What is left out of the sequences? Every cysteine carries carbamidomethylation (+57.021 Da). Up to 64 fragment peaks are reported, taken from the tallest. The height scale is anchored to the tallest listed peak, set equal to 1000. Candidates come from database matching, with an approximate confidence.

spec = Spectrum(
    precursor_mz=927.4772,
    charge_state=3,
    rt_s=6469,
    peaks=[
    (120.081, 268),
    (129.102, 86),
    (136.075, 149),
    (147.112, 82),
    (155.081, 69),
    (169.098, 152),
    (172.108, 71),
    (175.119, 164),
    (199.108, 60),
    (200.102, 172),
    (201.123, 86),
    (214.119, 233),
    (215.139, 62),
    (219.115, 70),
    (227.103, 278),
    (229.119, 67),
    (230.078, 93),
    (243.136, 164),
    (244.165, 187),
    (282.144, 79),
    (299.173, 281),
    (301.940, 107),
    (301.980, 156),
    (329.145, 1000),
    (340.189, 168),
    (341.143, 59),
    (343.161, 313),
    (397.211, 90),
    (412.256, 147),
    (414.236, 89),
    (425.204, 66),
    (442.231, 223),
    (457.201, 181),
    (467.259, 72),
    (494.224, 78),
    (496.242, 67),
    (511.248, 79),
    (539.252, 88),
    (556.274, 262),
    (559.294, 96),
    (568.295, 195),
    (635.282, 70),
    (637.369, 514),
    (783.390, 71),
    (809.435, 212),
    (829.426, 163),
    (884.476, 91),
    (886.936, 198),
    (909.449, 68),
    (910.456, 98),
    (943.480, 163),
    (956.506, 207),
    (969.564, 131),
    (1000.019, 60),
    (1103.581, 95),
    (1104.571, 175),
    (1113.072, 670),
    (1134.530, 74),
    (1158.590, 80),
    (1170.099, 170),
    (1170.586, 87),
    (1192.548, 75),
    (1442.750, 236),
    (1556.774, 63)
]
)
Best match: VNDLNPEILDTNPELFFHLQQQR, 90%
Modifications: none
Formula: C124H190N34O39
Intensity explained: 64%
Order not shown by the fragments: V1-N2, P6-E7, T11-N12, P13-L15, H18-L19
Interpreted peaks:
imm F: 120.08
y1: 175.12
internal PE-CO: 199.11
internal DL-CO: 201.12
b2: 214.12
internal EI-CO: 215.14
internal PE: 227.10
internal DL: 229.12
internal ND: 230.08
internal EI: 243.14
b3: 329.15
internal PEI: 340.19
internal NPE: 341.14
internal NDL: 343.16
a4: 414.24
b4-NH3: 425.20
b4: 442.23
internal NDLN: 457.20
b5-NH3: 539.25
b5: 556.27
y4: 559.29
internal PEILD: 568.30
y6: 809.44
y13^2+: 829.43
y14^2+: 886.94
y15^2+: 943.48
y7: 956.51
y16^2+: 1000.02
y8: 1103.58
y18-NH3^2+: 1104.57
y18^2+: 1113.07
y19^2+: 1170.10
y11: 1442.75

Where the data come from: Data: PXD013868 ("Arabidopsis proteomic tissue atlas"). The material is from Arabidopsis thaliana. Sample details: strain: Columbia-0; genotype: wild type. Digestion protease: trypsin. Spectra were recorded on Q Exactive HF using HCD fragmentation.